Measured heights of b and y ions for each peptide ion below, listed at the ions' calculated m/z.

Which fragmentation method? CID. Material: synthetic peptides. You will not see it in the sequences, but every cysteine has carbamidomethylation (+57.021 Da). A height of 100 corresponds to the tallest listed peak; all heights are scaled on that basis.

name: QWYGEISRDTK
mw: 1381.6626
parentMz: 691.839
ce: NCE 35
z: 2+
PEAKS
248.16=58 y2
315.15=9 b2
360.21=1 y6^2
363.19=2 y3
453.24=2 y8^2
478.21=8 b3
519.29=7 y4
534.77=6 y9^2
535.23=4 b4
568.26=1 b9^2
606.32=18 y5
618.79=25 b10^2
627.81=8 y10^2
664.27=9 b5
719.40=19 y6
777.36=3 b6
848.45=5 y7
864.39=1 b7
905.47=28 y8
1020.49=4 b8
1068.53=46 y9
1135.52=100 b9
1236.56=11 b10
1254.61=5 y10

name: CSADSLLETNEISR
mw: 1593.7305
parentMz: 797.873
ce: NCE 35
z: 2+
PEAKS
248.07=3 b2
262.15=9 y2
319.11=5 b3
375.24=9 y3
434.13=13 b4
481.25=1 y8^2
504.28=15 y4
521.17=5 b5
581.31=2 y10^2
618.32=33 y5
634.25=19 b6
674.34=2 y12^2
717.86=1 y13^2
719.37=70 y6
747.33=32 b7
848.41=100 y7
876.38=24 b8
961.49=88 y8
977.42=13 b9
1074.58=21 y9
1091.47=4 b10
1161.61=24 y10
1220.51=7 b11
1276.64=12 y11
1333.59=13 b12
1347.68=8 y12
1420.63=4 b13
1434.71=1 y13

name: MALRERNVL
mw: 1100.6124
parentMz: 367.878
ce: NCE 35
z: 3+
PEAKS
132.10=1 y1
203.08=2 b2
231.17=1 y2
251.16=1 y4^2
301.16=1 b5^2
316.17=1 b3
345.21=1 y3
379.21=1 b6^2
393.73=1 y6^2
436.23=1 b7^2
450.27=25 y7^2
472.27=2 b4
485.77=100 b8^2
485.79=100 y8^2
501.31=1 y4
601.31=1 b5
630.36=1 y5

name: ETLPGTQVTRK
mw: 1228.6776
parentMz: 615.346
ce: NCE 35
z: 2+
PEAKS
231.10=3 b2
303.21=2 y2
316.20=1 y5^2
344.18=1 b3
366.72=1 y6^2
395.23=1 y7^2
404.26=4 y3
441.23=1 b4
443.76=100 y8^2
498.26=1 b5
500.30=29 y9^2
503.33=6 y4
542.29=3 b10^2
550.82=10 y10^2
599.30=1 b6
631.39=5 y5
727.36=1 b7
732.44=3 y6
789.46=7 y7
826.43=1 b8
886.51=68 y8
927.48=1 b9
999.59=2 y9
1083.58=3 b10

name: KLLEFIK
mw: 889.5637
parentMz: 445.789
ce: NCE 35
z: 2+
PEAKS
147.11=8 y1
242.19=5 b2
260.20=3 y2
316.19=1 b5^2
325.20=1 y5^2
355.27=2 b3
381.74=1 y6^2
407.27=12 y3
484.31=5 b4
536.31=9 y4
631.38=7 b5
649.39=77 y5
744.47=24 b6
762.48=100 y6